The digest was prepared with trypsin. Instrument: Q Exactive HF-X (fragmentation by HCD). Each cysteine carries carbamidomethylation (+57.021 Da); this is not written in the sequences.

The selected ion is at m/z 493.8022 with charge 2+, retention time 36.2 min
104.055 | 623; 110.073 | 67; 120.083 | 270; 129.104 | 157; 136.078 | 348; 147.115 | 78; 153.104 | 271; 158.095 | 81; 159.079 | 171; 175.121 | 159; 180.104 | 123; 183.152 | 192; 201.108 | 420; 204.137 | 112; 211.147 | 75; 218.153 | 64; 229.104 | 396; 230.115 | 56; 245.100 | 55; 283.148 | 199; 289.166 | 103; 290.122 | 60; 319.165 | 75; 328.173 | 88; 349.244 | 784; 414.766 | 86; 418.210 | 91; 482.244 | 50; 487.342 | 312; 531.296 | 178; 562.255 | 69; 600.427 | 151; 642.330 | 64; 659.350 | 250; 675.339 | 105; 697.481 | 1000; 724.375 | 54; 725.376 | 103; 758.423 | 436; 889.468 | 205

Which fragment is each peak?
{"y1 +R": 175.121, "y4 +ALK": 487.342, "y5 +I": 600.427, "y6 +P": 697.481, "y6^2+": 349.244, "y7^2+ +M": 414.766, "b2 +TG": 159.079, "b3 +M": 290.122, "y1-NH3": 158.095, "int PI-CO": 183.152, "int MP-CO": 201.108, "int PI": 211.147, "int MP": 229.104, "M immonium": 104.055}

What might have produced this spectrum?
- TGMPIALKR (confidence 99%)